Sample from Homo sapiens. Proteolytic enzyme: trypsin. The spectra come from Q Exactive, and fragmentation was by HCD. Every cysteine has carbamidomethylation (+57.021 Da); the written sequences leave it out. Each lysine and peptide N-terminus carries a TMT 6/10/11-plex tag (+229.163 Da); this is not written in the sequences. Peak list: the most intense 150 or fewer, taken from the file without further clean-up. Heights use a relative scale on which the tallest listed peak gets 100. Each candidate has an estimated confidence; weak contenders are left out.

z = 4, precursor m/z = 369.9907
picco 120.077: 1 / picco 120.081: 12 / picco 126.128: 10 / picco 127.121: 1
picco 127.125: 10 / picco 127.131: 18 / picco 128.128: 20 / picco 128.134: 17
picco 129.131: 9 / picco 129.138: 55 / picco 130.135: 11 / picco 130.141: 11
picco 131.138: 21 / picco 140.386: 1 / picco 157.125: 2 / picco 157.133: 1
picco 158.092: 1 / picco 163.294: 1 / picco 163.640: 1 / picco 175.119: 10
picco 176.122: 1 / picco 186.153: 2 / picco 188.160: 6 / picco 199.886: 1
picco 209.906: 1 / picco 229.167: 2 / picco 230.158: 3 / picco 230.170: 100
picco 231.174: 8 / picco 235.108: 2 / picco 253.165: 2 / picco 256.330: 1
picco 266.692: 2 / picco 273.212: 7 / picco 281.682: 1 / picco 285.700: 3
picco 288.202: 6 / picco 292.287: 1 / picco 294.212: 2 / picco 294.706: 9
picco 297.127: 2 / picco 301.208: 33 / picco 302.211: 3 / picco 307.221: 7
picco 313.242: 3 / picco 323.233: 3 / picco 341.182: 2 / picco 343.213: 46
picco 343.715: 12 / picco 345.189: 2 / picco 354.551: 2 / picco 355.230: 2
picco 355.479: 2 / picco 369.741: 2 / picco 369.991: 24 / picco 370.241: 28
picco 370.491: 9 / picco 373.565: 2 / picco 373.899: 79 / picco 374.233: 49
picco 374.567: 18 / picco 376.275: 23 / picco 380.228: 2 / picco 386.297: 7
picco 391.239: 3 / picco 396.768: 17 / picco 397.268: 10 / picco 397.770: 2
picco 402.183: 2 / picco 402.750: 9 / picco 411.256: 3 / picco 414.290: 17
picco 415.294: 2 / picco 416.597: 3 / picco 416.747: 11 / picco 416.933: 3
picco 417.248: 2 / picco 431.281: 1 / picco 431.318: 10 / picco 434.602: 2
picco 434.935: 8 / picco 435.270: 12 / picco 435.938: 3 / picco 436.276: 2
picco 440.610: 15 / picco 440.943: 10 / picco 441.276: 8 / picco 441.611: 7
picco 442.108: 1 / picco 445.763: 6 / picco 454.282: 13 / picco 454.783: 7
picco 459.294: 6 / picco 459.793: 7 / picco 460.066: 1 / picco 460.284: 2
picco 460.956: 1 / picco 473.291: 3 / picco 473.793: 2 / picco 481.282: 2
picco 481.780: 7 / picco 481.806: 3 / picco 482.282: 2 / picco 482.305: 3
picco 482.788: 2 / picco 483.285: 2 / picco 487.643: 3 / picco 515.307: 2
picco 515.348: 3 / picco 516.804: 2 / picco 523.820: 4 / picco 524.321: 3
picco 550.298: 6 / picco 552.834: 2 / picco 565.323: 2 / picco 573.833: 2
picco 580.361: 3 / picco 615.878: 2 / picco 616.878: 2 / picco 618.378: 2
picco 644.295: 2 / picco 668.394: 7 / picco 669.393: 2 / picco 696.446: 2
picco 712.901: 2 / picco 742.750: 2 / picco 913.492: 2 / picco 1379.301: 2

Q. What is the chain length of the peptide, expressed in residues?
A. Number of residues: 8.

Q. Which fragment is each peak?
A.
ion	m/z
y1+	376.275
y2++	266.692
y3++	323.233
y4++	396.768
y5++	454.282
b1+	301.208
b2+	414.290
b3++	285.700
b4++	343.213
b5++	416.747
b6++	473.291
y2-NH3+	515.348
y5-NH3++	445.763
y6-NH3++	523.820
y7-NH3++	580.361
b4-NH3+	668.394
a1+	273.212
a2+	386.297
precursor++++	369.991
F immonium	120.081
whole tag	230.170
reporter	126.128
reporter	127.121
reporter	127.125
reporter	127.131
reporter	128.128
reporter	128.134
reporter	129.131
reporter	129.138
reporter	130.135
reporter	130.141
reporter	131.138
whole tag isotope	231.174
b1+ isotope	302.211
b4++ isotope	343.715
precursor++++ isotope	370.241
precursor++++ 2nd isotope	370.491
y4++ isotope	397.268
y4++ 2nd isotope	397.770
b2+ isotope	415.294
b5++ isotope	417.248
y5++ isotope	454.783
b6++ isotope	473.793
y6-NH3++ isotope	524.321
b4-NH3+ isotope	669.393

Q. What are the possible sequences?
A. ALRDFLRK
Confidence: almost certain, 99%

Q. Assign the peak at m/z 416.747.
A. The annotation at m/z 416.747 is b5++, which stands for the first 5 residues (ALRDF), charge 2+.